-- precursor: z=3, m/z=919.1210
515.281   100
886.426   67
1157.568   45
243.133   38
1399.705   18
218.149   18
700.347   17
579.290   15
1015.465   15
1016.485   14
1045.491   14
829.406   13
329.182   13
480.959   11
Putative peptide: VGDTLKEGDEILELEVEGGEQPAEAK
Match confidence: 90%
Alternatives: none in contention
Mods: none | Elemental formula: C117H191N29O47 | From protein: Dihydrolipoyllysine-residue acetyltransferase component of pyruvate dehydrogenase complex (aceF, Q59638) | Residues: 61-86 | Organism: Pseudomonas aeruginosa | Order not shown by the fragments: V1-I11, L12-E13, L14-V16, G19-Q21, P22-E24, A25-K26
Fragment matches: 218.149 is y2, 243.133 is internal EI, 329.182 is y3-18, 515.281 is y5, 579.290 is b11(2+), 700.347 is b13(2+), 829.406 is y8, 886.426 is y9, 1015.465 is y10, 1157.568 is b11, 1399.705 is b13

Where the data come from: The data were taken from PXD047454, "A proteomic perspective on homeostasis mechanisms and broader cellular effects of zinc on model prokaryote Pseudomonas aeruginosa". Origin (species): Pseudomonas aeruginosa PAO1. Cell pellets lysed in HEPES/SDS, benzonase, DTT/iodoacetamide, magnetic bead (SP3-like) clean-up, trypsin digestion; C18 nanoLC 240-min gradient on Q Exactive, DDA top10 and DIA 24 m/z windows. Recorded for this sample: material: cells; medium: M9 minimal medium; time: 16 h (mid-log phase). The proteins were cleaved with trypsin. Instrument of acquisition: Q Exactive.